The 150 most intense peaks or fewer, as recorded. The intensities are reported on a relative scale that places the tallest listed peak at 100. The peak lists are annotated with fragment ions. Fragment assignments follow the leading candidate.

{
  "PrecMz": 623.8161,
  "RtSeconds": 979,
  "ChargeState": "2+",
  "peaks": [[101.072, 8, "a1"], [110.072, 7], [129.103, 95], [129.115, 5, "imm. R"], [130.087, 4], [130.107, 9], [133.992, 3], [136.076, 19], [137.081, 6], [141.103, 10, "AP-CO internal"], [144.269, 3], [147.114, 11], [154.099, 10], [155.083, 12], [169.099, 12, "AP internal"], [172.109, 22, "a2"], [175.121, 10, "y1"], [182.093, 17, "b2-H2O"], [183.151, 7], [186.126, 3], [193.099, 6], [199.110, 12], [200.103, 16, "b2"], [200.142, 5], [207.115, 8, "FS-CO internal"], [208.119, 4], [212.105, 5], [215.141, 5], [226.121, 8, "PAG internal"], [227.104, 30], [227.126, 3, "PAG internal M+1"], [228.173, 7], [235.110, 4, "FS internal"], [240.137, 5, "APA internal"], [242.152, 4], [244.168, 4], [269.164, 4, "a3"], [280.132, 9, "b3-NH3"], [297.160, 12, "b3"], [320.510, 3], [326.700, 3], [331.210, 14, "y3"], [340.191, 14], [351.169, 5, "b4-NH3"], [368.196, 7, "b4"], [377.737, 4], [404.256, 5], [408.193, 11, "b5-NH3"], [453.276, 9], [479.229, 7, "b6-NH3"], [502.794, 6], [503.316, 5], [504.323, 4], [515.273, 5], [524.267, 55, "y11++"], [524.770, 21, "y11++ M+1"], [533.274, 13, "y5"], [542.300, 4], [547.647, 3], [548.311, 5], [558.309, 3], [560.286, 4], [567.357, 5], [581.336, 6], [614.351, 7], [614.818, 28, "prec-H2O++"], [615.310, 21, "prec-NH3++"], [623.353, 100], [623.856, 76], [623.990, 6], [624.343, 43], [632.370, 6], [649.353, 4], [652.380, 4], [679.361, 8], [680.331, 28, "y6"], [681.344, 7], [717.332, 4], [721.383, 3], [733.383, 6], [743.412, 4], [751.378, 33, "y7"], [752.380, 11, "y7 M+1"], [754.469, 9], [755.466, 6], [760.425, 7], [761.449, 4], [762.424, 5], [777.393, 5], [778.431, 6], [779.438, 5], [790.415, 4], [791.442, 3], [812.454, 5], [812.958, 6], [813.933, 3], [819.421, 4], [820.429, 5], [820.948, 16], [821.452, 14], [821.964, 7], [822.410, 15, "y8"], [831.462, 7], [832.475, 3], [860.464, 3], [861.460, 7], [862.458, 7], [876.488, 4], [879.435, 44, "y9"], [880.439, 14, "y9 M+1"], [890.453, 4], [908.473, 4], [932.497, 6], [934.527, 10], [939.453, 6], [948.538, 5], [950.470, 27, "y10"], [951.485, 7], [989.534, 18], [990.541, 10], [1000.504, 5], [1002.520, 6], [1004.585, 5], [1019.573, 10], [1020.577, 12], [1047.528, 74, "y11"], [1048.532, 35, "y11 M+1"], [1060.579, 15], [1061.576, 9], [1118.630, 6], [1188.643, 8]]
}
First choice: QAPAGAAFSDVGR (99%)
Elemental formula: C53H83N17O18; Monoisotopic mass: 1245.6102 Da; Share of listed intensity explained: 40%; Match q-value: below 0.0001; Species: Acididesulfobacillus acetoxydans; Neutral mass: 1245.618 Da
Another precursor seems to contribute: KVPEILQAGTAQEVKEK (3+, m/z 623.36): y1 147.114, b2 228.173, b5 567.357, y6 760.425, y7 831.462, y9 989.534

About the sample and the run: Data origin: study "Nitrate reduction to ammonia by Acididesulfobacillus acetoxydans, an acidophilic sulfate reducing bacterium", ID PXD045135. Source species: Acididesulfobacillus acetoxydans. Experimental condition: strain: DSM 29876; material: cells; medium: anoxic basal medium with glycerol and yeast extract; time: mid-exponential phase; treatment: nitrate as electron acceptor (20 mM nitrate). Proteins were cut into peptides with trypsin. MS2 spectra: HCD, acquired on Orbitrap Exploris 480.